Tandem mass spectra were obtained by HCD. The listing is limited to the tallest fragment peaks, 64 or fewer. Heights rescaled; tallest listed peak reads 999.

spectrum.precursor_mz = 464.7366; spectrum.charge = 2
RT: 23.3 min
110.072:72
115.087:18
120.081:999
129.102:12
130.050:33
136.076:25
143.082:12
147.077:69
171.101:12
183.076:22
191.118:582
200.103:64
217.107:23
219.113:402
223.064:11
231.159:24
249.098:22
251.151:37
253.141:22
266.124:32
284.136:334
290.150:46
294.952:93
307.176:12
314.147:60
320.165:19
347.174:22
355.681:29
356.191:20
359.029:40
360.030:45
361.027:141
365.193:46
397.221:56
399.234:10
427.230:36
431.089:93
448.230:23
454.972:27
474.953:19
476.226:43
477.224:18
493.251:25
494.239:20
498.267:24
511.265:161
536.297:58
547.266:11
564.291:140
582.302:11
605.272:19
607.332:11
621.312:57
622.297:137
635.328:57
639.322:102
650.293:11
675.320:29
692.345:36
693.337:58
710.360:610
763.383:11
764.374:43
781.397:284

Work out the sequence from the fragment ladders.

The precursor at m/z 464.7366 with charge 2+ has a neutral mass of 927.459 Da.

Reading the y ions from the C-terminus, with water plus a proton (19.018) as the start:
y1 147.077: +128.059 = Q
y2 284.136: +137.059 = H
y3 397.221: +113.085 = L/I
y4 511.265: +114.044 = N
y5 639.322: +128.057 = Q
y6 710.360: +71.038 = A
y7 781.397: +71.037 = A
Step from the last y ion to MH+: 147.07 = F

b ladder (N-terminus first), start = proton (1.007):
b2 219.113: +218.106 = a gap that could be A + F
b3 290.150: +71.037 = A

The matched peptide reads FAAQNLHQ and has a calculated mass of 927.456 Da. Caveat: nothing in these steps tells L from I.

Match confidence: near certain
Assignments: immonium F at 120.081, y6 at 710.360, a2 at 191.118, b2 at 219.113, y2 at 284.136, y7 at 781.397, y4 at 511.265, y5-NH3 at 622.297, y5 at 639.322, immonium H at 110.072, y1 at 147.077, AQ internal at 200.103, AQN internal at 314.147, y6-NH3 at 693.337, y3 at 397.221, b3 at 290.150, NLH internal at 365.193, LH internal at 251.151, AQNL internal at 427.230, y1-NH3 at 130.050, y2-H2O at 266.124, y6++ at 355.681, y4-H2O at 493.251, y6-NH3++ at 347.174, y4-NH3 at 494.239, QNL internal at 356.191, y5++ at 320.165, AA-CO internal at 115.087, AA internal at 143.082